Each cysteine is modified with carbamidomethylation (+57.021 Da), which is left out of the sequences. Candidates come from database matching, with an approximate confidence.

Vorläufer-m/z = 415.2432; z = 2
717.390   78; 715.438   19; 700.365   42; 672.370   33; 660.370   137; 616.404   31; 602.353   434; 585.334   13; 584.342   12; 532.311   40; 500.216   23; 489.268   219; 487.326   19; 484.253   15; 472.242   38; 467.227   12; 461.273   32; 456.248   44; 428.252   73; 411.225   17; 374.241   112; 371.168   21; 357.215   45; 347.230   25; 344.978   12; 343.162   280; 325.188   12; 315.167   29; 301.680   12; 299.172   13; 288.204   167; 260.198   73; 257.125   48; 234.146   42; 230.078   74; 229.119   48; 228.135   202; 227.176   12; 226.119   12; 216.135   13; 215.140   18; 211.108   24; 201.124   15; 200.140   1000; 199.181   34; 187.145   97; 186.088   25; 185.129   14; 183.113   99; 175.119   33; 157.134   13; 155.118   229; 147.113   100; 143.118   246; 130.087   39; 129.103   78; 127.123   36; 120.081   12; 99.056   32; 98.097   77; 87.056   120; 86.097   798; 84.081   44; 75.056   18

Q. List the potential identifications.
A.
1) NIN[Deamidated]INIK (near certain)

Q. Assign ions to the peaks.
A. 147.11 [y1], 260.20 [y2], 374.24 [y3], 487.33 [y4], 602.35 [y5], 301.68 [y5^2+], 715.44 [y6], 228.14 [b2], 343.16 [b3], 456.25 [b4], 129.10 [y1-18], 130.09 [y1-17], 357.22 [y3-17], 211.11 [b2-17], 87.06 [a1], 200.14 [a2], 315.17 [a3], 428.25 [a4], 201.12 [IN[Deamidated]-28 internal], 229.12 [IN[Deamidated] internal], 84.08 [imm K-17], 86.10 [imm L/I]

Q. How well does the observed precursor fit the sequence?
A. Theoretical m/z = 415.2425, thus error = +1.6 ppm.

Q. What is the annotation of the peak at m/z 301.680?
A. m/z 301.680 is assigned as y5^2+, that is, the last 5 residues (NINIK), charge 2+.

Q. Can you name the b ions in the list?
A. b2, b3 and b4.

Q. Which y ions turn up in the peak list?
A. y1, y2, y3, y4, y5 and y6.